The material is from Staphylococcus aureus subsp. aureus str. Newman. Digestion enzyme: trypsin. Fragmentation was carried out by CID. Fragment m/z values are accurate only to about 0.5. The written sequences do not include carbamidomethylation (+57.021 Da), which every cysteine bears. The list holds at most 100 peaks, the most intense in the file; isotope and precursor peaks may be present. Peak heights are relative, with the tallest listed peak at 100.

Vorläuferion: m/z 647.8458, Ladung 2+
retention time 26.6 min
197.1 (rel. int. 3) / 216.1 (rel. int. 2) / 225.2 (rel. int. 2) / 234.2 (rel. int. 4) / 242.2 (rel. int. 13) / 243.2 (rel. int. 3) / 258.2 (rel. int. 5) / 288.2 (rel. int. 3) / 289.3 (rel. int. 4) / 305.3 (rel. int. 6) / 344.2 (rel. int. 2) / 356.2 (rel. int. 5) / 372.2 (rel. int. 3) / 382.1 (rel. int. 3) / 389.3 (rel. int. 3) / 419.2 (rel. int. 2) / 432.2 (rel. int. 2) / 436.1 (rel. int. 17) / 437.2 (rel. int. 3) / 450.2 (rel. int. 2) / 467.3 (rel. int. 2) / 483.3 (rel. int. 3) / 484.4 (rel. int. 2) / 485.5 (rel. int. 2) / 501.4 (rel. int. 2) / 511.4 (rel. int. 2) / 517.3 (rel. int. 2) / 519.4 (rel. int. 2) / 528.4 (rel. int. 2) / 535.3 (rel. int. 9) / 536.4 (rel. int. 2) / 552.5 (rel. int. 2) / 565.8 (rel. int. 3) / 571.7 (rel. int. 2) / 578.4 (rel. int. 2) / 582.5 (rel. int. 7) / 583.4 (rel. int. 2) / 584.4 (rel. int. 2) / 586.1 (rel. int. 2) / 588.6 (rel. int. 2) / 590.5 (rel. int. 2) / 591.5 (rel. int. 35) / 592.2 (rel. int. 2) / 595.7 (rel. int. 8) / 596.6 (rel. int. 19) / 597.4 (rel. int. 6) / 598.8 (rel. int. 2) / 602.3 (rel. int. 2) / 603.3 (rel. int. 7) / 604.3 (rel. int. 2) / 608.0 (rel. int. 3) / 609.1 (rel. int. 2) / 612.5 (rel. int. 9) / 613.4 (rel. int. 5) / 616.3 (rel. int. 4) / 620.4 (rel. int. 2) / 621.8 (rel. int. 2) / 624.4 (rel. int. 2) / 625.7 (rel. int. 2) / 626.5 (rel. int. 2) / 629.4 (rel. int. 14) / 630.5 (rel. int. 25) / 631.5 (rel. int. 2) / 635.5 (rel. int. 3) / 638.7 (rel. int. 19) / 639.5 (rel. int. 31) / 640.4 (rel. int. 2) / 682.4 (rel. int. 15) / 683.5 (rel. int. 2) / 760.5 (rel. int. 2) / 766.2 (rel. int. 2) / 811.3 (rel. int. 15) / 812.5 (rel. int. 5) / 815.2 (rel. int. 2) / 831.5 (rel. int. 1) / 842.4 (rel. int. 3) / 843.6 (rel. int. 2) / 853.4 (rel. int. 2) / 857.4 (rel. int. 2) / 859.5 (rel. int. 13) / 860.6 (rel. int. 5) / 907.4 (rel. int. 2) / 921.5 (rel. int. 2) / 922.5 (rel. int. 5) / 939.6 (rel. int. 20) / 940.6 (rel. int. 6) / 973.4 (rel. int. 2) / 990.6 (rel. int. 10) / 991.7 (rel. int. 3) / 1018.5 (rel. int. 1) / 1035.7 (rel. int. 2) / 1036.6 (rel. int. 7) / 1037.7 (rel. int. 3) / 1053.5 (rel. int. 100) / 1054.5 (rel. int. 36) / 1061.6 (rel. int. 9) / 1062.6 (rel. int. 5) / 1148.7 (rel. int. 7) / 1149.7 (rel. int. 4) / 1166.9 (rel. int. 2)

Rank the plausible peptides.
LKNQEFVMASK
Conf.: 99%

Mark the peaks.
234.2 → y2
305.3 → y3
436.1 → y4
535.3 → y5
682.4 → y6
811.3 → y7
939.6 → y8
1053.5 → y9
591.5 → y10^2
242.2 → b2
356.2 → b3
760.5 → b6
859.5 → b7
990.6 → b8
1061.6 → b9
1148.7 → b10
216.1 → y2-H2O
288.2 → y3-NH3
419.2 → y4-NH3
921.5 → y8-H2O
922.5 → y8-NH3
1036.6 → y9-NH3
842.4 → b7-NH3
638.7 → parent-H2O^2
437.2 → y4 isotope
536.4 → y5 isotope
683.5 → y6 isotope
812.5 → y7 isotope
860.6 → b7 isotope
940.6 → y8 isotope
991.7 → b8 isotope
1037.7 → y9-NH3 isotope
1054.5 → y9 isotope
1062.6 → b9 isotope
1149.7 → b10 isotope

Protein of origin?
Oligopeptide ABC transporter, permease protein (oppC, A0A0H3K733), residues 243 to 253.

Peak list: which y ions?
y2, y3, y4, y5, y6, y7, y8, y9 and y10.

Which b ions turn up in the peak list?
b2, b3, b6, b7, b8, b9 and b10.